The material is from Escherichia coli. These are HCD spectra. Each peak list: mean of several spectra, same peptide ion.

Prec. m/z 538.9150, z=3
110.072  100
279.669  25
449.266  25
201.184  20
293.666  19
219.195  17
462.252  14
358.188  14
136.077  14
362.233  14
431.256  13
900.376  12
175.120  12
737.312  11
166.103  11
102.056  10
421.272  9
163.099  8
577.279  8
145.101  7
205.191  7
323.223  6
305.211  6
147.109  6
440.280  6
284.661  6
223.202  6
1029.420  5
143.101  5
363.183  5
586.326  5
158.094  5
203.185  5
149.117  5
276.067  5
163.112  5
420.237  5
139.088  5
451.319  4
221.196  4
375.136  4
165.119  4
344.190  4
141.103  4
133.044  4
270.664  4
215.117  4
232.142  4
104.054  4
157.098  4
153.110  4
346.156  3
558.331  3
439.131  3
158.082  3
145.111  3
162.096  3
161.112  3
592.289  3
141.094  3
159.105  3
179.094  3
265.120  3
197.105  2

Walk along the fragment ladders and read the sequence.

The precursor ion at m/z 538.9150 carries charge 3+, so its neutral mass is 1613.723 Da.

y series from the C-terminal end, starting value H2O + H+ (19.018):
y1 175.120: +156.102 = R
y2 232.142: +57.022 = G
y3 363.183: +131.041 = M
y4 462.252: +99.069 = V
y5 577.279: +115.027 = D
y? 737.312: +160.033 = possibly C + G
y? 900.376: +163.064 = Y
y? 1029.420: +129.044 = E
What is left from the last y ion to MH+: 585.31 = a gap of unknown composition

b series, read from the N-terminus, beginning at a proton (1.007):
b1 362.233: +361.226 = G with the terminal +304.21
b2 449.266: +87.033 = S
b3 586.326: +137.060 = H

Sequence with mass gaps: (itraq8)-GSHEY[160.033 Da]DVMGR.

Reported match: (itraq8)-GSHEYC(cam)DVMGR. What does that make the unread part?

- C(cam): calculated 160.031, observed 160.033
Calculated mass 1613.723 Da; observed 1613.723 Da.

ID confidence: near certain
What each peak is:
- imm E, 102.06
- imm M, 104.05
- imm H, 110.07
- imm C(cam), 133.04
- imm Y, 136.08
- y1-NH3, 158.09
- y1, 175.12
- y2-NH3, 215.12
- y2, 232.14
- int. C(cam)D, 276.07
- b3-H2O^2+, 284.66
- b3^2+, 293.67
- whole tag, 305.21
- y3-NH3, 346.16
- b4^2+, 358.19
- b1, 362.23
- y3, 363.18
- int. C(cam)DV, 375.14
- a2, 421.27
- b2-H2O, 431.26
- int. YC(cam)D, 439.13
- b2, 449.27
- y4, 462.25
- a3, 558.33
- y5, 577.28
- b3, 586.33
- y6, 737.31
- y7, 900.38
- y8, 1029.42